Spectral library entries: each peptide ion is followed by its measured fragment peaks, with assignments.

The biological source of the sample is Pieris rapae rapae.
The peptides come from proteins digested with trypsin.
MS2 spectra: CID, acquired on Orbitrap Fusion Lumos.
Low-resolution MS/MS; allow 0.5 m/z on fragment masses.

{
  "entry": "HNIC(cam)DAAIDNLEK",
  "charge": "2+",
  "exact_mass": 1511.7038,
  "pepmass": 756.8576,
  "moz": [252.00,258.07,347.23,365.07,503.13,504.27,618.19,619.47,640.17,657.97,658.84,662.65,663.57,666.48,667.77,671.32,679.26,682.61,686.02,687.55,688.34,690.24,695.38,699.63,704.27,707.77,708.76,710.32,711.17,712.99,720.93,721.90,729.95,731.21,732.64,738.26,738.99,740.07,744.76,747.91,748.79,782.38,802.30,814.82,872.73,873.41,874.33,878.29,895.24,896.28,988.48,1010.34,1011.41,1014.42,1148.43,1149.46,1237.45,1261.57,1262.45,1284.30,1366.52,1367.37,1375.48,1376.42],
  "I": [52.1,14.3,25.4,20.7,54.9,12.5,19.6,36.5,45.3,13.7,12.4,27.5,13.0,13.9,26.8,23.5,17.7,14.5,13.9,11.8,16.6,27.9,56.2,17.4,69.4,13.5,15.5,30.2,13.8,59.8,17.9,26.6,31.7,16.4,19.0,44.4,47.0,100.0,13.0,88.5,48.3,41.2,27.4,92.5,13.0,43.5,22.0,16.7,29.8,12.8,24.4,44.5,27.2,11.2,90.8,31.6,20.8,75.3,60.8,11.3,15.0,11.8,46.2,42.4],
  "ann": ["b(2)","y(2)-H2O","b(3)-H2O or b(6)-H2O(2+)","b(3)","y(4)","y(4) M+1","y(5)","","b(5)","","","","","","","","y(12)-H2O(2+)","","","","y(12)(2+)","","","","","","","","","","","","","y(6)","","","","","","precursor-H2O(2+)","","b(7)","y(7)","","","y(8)","y(8) M+1","b(8)-NH3","b(8)","b(8) M+1","y(9)","b(9)","b(9) M+1","","y(10)","y(10) M+1","b(11)","y(11)","y(11) M+1","","b(12)","b(12) M+1","y(12)","y(12) M+1"]
}
How sure: 99%

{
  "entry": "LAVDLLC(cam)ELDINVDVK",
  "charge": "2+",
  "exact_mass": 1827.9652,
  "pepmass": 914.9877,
  "moz": [460.23,513.50,526.15,574.19,625.24,626.38,648.95,687.36,688.17,746.90,782.06,785.44,792.26,797.98,802.44,803.37,805.84,818.70,847.17,850.37,862.10,876.88,878.16,885.12,887.91,889.03,890.34,892.56,895.35,896.62,897.71,898.52,900.76,904.97,970.28,970.96,978.21,1004.18,1027.48,1028.43,1029.40,1036.20,1044.65,1045.45,1046.69,1074.18,1078.90,1080.16,1081.15,1116.55,1142.28,1170.68,1187.55,1190.43,1204.41,1205.44,1206.35,1255.54,1256.56,1317.49,1318.59,1319.57,1468.55,1469.53],
  "I": [34.6,28.9,22.9,100.0,22.4,32.3,30.5,24.8,29.3,28.5,29.3,34.7,25.4,25.7,54.4,36.2,19.8,23.6,23.6,20.3,31.9,22.0,34.6,20.8,49.4,56.0,28.9,42.6,81.0,38.5,81.9,38.6,49.3,31.0,26.7,61.3,20.3,34.7,24.3,45.1,25.1,21.1,27.9,32.9,26.2,51.5,27.9,21.9,32.6,60.4,24.1,28.7,23.9,21.9,89.8,89.0,25.3,59.4,60.7,25.2,32.4,21.9,40.8,64.7],
  "ann": ["y(4)","","","y(5)","b(6)","","","y(6)","","","","b(7)","","","y(7)","y(7) M+1","","","","","","","","","","","","","","","","","","","","","","","b(9)","","","","y(9)","","","","","","","","b(10)","","y(10)-NH3","","y(10)","","","b(11)","","y(11)","","","b(13)",""]
}
How sure: 99%